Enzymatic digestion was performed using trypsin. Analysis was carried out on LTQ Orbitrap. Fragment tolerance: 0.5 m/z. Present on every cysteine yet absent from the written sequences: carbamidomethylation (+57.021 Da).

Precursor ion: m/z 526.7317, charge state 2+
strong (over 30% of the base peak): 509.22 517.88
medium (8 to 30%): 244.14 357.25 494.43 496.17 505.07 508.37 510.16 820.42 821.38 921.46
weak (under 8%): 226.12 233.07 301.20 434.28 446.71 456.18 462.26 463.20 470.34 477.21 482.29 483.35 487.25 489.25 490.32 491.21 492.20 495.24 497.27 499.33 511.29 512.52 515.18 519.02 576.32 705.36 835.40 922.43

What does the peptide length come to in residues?
10 amino acid residues.

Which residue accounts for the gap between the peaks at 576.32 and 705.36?
A difference of 129.04 is observed; it matches glutamate (E), residue mass 129.04.

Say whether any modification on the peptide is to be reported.
The answer is no.

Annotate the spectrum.
y5	489.25
y6 +S	576.32
y7 +E	705.36
y8 +D	820.42
y9 +T	921.46
b2 +MT	233.07
b4 +DE	477.21
b8	835.40
precursor-H2O 2+	517.88
y8 M+1	821.38
y9 M+1	922.43

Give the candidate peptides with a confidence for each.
{"MTDESGVDAK": "99%"}

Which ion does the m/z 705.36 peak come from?
m/z 705.36 is labelled y7, which refers to the last 7 residues (ESGVDAK), charge 1+.

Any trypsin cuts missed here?
No.